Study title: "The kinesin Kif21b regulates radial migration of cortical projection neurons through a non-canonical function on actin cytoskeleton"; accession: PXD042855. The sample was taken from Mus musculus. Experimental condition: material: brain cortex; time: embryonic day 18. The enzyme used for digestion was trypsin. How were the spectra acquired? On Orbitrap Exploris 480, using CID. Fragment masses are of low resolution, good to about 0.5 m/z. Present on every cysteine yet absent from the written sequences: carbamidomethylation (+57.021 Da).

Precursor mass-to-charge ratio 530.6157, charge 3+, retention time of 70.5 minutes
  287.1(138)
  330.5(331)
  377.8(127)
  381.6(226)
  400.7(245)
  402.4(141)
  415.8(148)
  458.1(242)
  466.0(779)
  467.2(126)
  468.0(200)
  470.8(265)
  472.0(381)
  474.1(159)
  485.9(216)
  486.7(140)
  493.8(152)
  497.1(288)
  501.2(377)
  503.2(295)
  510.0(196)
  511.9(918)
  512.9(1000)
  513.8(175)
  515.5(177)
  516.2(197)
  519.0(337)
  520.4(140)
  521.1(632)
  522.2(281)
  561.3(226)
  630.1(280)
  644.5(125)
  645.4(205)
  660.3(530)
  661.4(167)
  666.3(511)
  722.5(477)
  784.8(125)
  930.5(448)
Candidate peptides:
* M[Oxidation]WNLVTGQEIAALK 90%
Modified residues: oxidation on M1; Molecular formula: C71H116N18O21S; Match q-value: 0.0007
Fragment annotation: y4 = 402.4, y6 = 644.5, y9 = 930.5, y9(2+) = 466.0, b4 = 561.3, b5 = 660.3, b8(2+) = 474.1, b12(2+) = 666.3, y7-H2O(2+) = 377.8, b7-H2O(2+) = 400.7, y10(2+) or y5 = 515.5, b5 iso1 = 661.4